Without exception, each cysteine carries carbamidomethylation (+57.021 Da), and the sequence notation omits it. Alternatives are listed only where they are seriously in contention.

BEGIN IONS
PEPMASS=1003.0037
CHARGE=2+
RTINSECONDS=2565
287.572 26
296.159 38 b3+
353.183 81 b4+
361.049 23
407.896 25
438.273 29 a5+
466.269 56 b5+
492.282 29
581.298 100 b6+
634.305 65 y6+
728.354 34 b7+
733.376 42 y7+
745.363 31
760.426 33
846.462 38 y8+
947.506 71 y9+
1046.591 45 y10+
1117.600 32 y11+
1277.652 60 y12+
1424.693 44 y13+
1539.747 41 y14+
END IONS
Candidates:
* (-17.03)-QLAGLDFCAVTLVSEVDGK (prob. 0.99)
Elemental formula: C88H141N21O30S; Monoisotopic mass: 2003.9874 Da; Bond coverage: 11 of 18; Measured neutral mass: 2003.993 Da; Order not fixed by the main ion series: Q1-A3, S14-K19

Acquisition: In terms of species, the sample is from Myxococcus xanthus. Experimental condition: material: cells; treatment: biotin 100 µM and cephalexin 35 µg/ml; time: 4 h; medium: 1% CTT liquid medium; extract: streptavidin enrichment of biotinylated proteins, on-bead tryptic digest. Proteins were digested with trypsin. Fragmentation was carried out by HCD, with Orbitrap Exploris 480 as the instrument.